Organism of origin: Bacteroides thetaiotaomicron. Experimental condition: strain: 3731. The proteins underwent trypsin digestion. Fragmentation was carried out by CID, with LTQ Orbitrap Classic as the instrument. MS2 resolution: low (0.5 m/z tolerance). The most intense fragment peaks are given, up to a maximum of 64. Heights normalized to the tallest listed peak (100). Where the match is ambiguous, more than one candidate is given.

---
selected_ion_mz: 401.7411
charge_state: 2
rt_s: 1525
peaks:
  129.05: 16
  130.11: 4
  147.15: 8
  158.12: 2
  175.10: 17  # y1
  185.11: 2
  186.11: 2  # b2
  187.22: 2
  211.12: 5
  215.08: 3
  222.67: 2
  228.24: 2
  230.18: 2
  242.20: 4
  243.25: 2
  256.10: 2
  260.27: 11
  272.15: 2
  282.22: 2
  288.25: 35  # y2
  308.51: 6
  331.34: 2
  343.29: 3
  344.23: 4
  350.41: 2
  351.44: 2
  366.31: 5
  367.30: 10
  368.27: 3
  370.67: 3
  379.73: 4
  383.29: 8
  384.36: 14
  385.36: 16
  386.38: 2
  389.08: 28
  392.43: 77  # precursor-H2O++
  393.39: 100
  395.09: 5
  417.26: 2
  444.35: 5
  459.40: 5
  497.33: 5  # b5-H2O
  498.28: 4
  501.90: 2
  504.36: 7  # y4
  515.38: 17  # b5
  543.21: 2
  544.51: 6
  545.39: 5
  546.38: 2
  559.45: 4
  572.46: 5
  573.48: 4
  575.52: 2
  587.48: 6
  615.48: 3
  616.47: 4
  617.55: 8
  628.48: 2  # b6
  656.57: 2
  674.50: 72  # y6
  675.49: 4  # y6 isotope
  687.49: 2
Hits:
* KGLSELR	0.99
Monoisotopic mass: 801.4709 Da
Matched intensity: 40%
Cleavages seen: 5 of 6
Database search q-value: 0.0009
Measured neutral mass: 801.468 Da